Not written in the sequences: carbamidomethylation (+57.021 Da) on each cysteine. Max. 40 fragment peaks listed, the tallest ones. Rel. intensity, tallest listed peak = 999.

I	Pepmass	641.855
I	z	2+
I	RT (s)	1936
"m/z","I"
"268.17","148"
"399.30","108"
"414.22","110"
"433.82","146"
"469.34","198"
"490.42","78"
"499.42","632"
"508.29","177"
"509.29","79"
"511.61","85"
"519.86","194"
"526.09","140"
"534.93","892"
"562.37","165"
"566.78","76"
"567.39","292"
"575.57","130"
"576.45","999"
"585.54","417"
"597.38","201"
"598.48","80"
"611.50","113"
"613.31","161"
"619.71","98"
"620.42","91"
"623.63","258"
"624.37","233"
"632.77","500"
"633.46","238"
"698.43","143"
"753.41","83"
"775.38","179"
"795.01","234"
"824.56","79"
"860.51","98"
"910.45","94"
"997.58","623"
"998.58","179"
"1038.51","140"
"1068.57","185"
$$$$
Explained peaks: y5 597.38; y6 698.43; y9 997.58; y9++ 499.42; y10 1068.57; y10++ 534.93; y11++ 585.54; b9 910.45; b10 1038.51; b10++ 519.86; y9-H2O++ 490.42; b3-H2O 268.17; b11++ or y11-H2O++ 576.45; precursor-H2O++ 632.77; y5 iso1 598.48; y9 iso1 998.58
Assignment: ITAPSN(deam)TSHKLL - high
Theoretical neutral mass: 1281.6929 Da
Share of listed intensity explained: 61%
Cleavages seen: 7 of 11
Species: Homo sapiens
Order not shown by the fragments: P4-N6, S8-H9

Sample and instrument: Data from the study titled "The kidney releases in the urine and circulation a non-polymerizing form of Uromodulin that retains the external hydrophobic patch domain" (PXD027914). Origin (species): Homo sapiens. Recorded for this sample: method: Orbitrap Fusion Lumos, chymotrypsin digest, CID. The digestion used chymotrypsin. Fragmentation technique: CID. Fragments were measured at unit resolution, so match them within 0.5 m/z.